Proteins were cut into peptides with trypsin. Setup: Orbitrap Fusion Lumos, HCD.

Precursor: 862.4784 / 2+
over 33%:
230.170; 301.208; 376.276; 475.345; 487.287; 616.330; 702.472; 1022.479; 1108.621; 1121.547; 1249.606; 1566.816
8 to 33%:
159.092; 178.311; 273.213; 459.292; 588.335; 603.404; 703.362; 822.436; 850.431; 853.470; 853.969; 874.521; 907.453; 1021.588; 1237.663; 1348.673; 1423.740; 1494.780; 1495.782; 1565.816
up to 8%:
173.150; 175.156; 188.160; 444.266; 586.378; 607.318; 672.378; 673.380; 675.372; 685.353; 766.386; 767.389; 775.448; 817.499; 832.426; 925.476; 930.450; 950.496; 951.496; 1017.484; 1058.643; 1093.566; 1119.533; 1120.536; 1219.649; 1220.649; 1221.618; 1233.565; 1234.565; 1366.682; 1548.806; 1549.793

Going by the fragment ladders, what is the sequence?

The 2+ precursor at m/z 862.4784 corresponds to a neutral mass of 1722.942 Da.

y series read C-terminus first; origin at water plus a proton (19.018):
y1 376.276: +357.258 = K(+229.16)
y2 475.345: +99.069 = V
y3 603.404: +128.059 = Q
y4 702.472: +99.068 = V
y5 817.499: +115.027 = D
y6 874.521: +57.022 = G
y7 1021.588: +147.067 = F
y8 1108.621: +87.033 = S
y9 1237.663: +129.042 = E
y10 1423.740: +186.077 = W
Interval from the last y ion to the full peptide (MH+): 300.21 = A with the terminal +229.16

Beginning at a proton (1.007), read the b ions from the N-terminus:
b1 301.208: +300.201 = A with the terminal +229.16
b2 487.287: +186.079 = W
b3 616.330: +129.043 = E
b4 703.362: +87.032 = S
b5 850.431: +147.069 = F
b6 907.453: +57.022 = G
b7 1022.479: +115.026 = D
b8 1121.547: +99.068 = V
b9 1249.606: +128.059 = Q
b10 1348.673: +99.067 = V
From the final b ion to the whole peptide (MH+ minus water): 357.27 = K(+229.16)

The peptide (+229.16)-AWESFGDVQVK(+229.16) is the match, with a theoretical mass of 1722.935 Da.

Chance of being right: 99%
Identified fragments:
* 376.276 = y1 +K(+229.16)
* 475.345 = y2 +V
* 603.404 = y3 +Q
* 702.472 = y4 +V
* 817.499 = y5 +D
* 874.521 = y6 +G
* 1021.588 = y7 +F
* 1108.621 = y8 +S
* 1237.663 = y9 +E
* 1423.740 = y10 +W
* 301.208 = b1 +(+229.16)-A
* 487.287 = b2 +W
* 616.330 = b3 +E
* 703.362 = b4 +S
* 850.431 = b5 +F
* 907.453 = b6 +G
* 1022.479 = b7 +D
* 1121.547 = b8 +V
* 1249.606 = b9 +Q
* 1348.673 = b10 +V
* 586.378 = y3-NH3
* 1219.649 = y9-H2O
* 1220.649 = y9-NH3
* 685.353 = b4-H2O
* 832.426 = b5-H2O
* 273.213 = a1
* 459.292 = a2
* 588.335 = a3
* 822.436 = a5
* 1221.618 = a9
* 853.470 = parent-H2O²⁺
* 853.969 = parent-NH3²⁺
* 159.092 = imm. W
* 230.170 = tag ion